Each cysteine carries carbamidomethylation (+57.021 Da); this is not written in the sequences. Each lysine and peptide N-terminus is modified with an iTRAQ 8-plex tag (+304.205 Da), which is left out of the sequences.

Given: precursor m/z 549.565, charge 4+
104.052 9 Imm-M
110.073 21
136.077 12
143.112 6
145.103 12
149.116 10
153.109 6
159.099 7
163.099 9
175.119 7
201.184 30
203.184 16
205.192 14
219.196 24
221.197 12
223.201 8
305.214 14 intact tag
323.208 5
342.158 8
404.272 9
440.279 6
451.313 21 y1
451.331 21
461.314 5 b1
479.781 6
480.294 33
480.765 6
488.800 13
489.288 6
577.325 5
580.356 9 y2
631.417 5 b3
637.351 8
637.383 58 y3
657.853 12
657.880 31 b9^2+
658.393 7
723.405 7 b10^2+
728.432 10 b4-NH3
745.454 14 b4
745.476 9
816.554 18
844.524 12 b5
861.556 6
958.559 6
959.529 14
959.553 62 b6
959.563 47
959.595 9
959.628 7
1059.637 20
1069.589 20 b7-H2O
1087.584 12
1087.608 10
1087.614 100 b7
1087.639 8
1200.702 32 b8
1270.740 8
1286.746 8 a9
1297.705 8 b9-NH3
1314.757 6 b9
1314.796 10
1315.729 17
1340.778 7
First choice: RGLNVDQLNMLGEK [very high, 99%]
PTMs: only the fixed ones
Elemental formula: C80[13C]14H163N27[15N]2O28S
Calculated mass: 2194.2353 Da
Backbone bonds with an ion: 12 of 13
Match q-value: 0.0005
From protein: Signal transducer and activator of transcription (STAT1, A0ABI7ZKF4)
Position in protein: 647-660
Residues whose order the peaks leave open: G2-L3

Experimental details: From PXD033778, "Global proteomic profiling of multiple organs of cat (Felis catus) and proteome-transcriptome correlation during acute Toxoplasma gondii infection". The biological material was derived from Felis catus. Recorded for this sample: time: 7 days post-infection. Proteins were proteolysed with trypsin. These spectra were measured on TripleTOF 5600.